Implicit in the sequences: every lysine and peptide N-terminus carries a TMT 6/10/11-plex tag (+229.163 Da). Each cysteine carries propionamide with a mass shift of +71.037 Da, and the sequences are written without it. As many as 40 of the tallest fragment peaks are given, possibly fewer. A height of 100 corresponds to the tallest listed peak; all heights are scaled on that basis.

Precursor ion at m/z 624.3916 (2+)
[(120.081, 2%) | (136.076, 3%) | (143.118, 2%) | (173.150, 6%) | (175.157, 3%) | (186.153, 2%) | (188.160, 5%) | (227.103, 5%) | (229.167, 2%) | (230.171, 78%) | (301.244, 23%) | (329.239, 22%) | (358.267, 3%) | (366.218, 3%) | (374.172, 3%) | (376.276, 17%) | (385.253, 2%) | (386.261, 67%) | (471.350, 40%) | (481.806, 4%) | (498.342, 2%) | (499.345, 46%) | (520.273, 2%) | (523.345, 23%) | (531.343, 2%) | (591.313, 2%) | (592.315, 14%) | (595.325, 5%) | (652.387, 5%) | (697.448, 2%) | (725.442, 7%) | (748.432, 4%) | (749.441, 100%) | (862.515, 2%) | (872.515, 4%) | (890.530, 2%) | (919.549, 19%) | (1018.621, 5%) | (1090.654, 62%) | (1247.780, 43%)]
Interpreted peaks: 376.276 y1 +K; 523.345 y2 +F; 652.387 y3 +E; 749.441 y4 +P; 919.549 y6 +GI; 329.239 b1 +V; 386.261 b2 +G; 499.345 b3 +I; 725.442 b5 +PE; 872.515 b6 +F; 366.218 y4-H2O++; 301.244 a1; 358.267 a2; 471.350 a3; 697.448 a5; 1247.780 precursor; 227.103 int. PE; 374.172 int. PEF; 120.081 imm(F); 230.171 tag ion
Possible identities:
#1 VGIPEFK (99%)
PTMs: only the fixed ones
Molecular formula: C54[13C]8H100N10[15N]2O14
Share of listed intensity explained: 80%
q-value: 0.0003
Protein: Carboxypeptidase M (Cpm, Q80V42)
Position in protein: 71-77
Species: Mus musculus

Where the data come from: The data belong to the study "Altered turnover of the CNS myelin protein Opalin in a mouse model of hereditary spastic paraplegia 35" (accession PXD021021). The sample material stems from Mus musculus. Experimental condition: material: brain myelin; mixed conditions: wild type and FA2H knockout at 6, 13 and 17 months. For digestion, trypsin was used. Which instrument? LTQ Orbitrap Velos. Note that fragments of known charge are reported as if singly charged.